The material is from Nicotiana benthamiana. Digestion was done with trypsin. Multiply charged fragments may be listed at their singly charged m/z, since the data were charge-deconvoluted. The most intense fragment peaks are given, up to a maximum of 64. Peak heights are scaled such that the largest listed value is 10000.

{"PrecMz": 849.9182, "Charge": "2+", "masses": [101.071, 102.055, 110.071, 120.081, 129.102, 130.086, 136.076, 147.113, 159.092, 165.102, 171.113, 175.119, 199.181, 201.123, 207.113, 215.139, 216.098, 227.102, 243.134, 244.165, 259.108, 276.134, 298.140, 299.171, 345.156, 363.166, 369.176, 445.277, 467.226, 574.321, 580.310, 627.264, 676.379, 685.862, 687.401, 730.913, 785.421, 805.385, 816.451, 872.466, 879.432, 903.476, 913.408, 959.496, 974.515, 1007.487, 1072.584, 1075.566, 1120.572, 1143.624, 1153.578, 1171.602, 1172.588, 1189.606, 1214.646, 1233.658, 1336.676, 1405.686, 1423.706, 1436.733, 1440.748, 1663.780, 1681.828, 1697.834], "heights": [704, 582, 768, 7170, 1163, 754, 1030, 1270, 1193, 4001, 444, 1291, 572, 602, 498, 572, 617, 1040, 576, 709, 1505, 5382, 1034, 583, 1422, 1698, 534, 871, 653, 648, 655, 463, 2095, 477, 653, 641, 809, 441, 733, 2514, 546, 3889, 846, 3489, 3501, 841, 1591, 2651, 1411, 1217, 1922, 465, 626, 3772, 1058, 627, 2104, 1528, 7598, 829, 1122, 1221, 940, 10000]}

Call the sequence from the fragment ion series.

Charge 2+ and m/z 849.9182 put the neutral mass of the precursor at 1697.822 Da.

y series, read from the C-terminus, beginning at water plus a proton (19.018):
y1 147.113: +128.095 = K
y ion 445.277: +298.164 = a gap (residues unknown)
y ion 574.321: +129.044 = E
y ion 687.401: +113.080 = L/I
y ion 816.451: +129.050 = E
y ion 903.476: +87.025 = S
y ion 974.515: +71.039 = A
y ion 1075.566: +101.051 = T
y ion 1189.606: +114.040 = N
y ion 1336.676: +147.070 = F
y ion 1423.706: +87.030 = S
Interval from the last y ion to the full peptide (MH+): 275.12 = a gap that could be F + Q, or K + M(+15.99)

b ladder (N-terminus first), start = proton (1.007):
b2 276.134: +275.127 = a gap that could be F + Q, or K + M(+15.99)
b3 363.166: +87.032 = S

What the steps support is (275.127 Da)SFNTASELE(298.164 Da)K; they leave the rest open. L stands for leucine or isoleucine, which have the same mass.

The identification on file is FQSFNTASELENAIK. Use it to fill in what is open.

275.127 Da is FQ, whose residues add up to 275.127.
298.164 Da is NAI, whose residues add up to 298.164.
Peptide mass: 1697.826 Da (calculated).

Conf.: 0.99
Fragment ions:
101.071	imm Q
102.055	imm E
120.081	imm F
129.102	y1-H2O
130.086	y1-NH3
147.113	y1
215.139	internal-EL-CO
216.098	internal-QS
243.134	internal-EL
259.108	b2-NH3
276.134	b2
299.171	internal-NAI
345.156	b3-H2O
363.166	b3
445.277	y4
574.321	y5
687.401	y6
816.451	y7
903.476	y8
974.515	y9
1075.566	y10
1171.602	y11-H2O
1172.588	y11-NH3
1189.606	y11
1336.676	y12
1405.686	y13-H2O
1423.706	y13